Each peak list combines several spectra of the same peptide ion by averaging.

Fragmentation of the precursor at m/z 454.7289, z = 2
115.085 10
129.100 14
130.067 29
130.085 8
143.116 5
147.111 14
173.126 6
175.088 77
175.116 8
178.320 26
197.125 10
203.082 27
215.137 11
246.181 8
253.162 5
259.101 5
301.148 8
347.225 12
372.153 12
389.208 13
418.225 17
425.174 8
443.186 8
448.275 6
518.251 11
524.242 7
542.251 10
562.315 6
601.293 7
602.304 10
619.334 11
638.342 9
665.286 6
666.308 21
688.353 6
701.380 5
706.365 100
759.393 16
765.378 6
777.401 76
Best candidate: MASGNTTVK [0.99]
Modified residues: none
Cleavages seen: 8 of 8
Order taken from the database: none
Peaks accounted for: {"y1-H2O": 129.10, "y1-NH3": 130.09, "y1": 147.11, "a2": 175.09, "b2": 203.08, "y2": 246.18, "internal SGN": 259.10, "y3": 347.23, "y8²⁺": 389.21, "y4": 448.28, "y5": 562.32, "y6-NH3": 602.30, "y6": 619.33, "y7-H2O": 688.35, "y7": 706.37, "y8-H2O": 759.39, "y8": 777.40}

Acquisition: Origin (species): Escherichia coli. The technique used to fragment the peptides was HCD.